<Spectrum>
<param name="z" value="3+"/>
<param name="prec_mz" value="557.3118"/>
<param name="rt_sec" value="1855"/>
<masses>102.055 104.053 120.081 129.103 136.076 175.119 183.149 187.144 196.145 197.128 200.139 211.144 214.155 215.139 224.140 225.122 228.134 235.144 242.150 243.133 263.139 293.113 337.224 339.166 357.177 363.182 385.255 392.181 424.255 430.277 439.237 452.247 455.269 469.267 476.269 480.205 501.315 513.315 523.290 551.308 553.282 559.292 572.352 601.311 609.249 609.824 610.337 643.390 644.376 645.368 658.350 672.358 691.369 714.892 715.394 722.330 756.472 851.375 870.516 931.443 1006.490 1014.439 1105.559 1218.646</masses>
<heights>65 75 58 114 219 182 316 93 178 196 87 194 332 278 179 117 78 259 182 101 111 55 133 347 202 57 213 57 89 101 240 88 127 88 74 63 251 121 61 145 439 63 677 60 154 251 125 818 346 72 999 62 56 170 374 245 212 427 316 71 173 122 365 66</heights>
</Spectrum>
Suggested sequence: QILPIVN(-17.03)GHAMQPLR
Probability correct: 0.70
Peak annotations: 104.05 immonium M | 175.12 y1 | 214.16 a2 | 224.14 b2-H2O | 225.12 b2-NH3 | 242.15 b2 | 337.22 b3-H2O | 385.26 y3 | 439.24 y12+++ | 469.27 b9-H2O++ | 513.32 y4 | 551.31 precursor-H2O+++ | 553.28 y10++ | 601.31 y11-NH3++ | 609.82 y11++ | 658.35 y12++ | 714.89 y13++ | 715.39 y6 | 1006.49 y9 | 1105.56 y10 | 1218.65 y11

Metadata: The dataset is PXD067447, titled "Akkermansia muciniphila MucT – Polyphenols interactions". The material is from Akkermansia muciniphila ATCC BAA-835. Sample conditions: strain: MucT (ATCC BAA-835); material: cells; medium: basal medium; treatment: vehicle control; time: 12 h. The digest was prepared with trypsin. The instrument in this experiment was Orbitrap Exploris 480; ions were fragmented by HCD.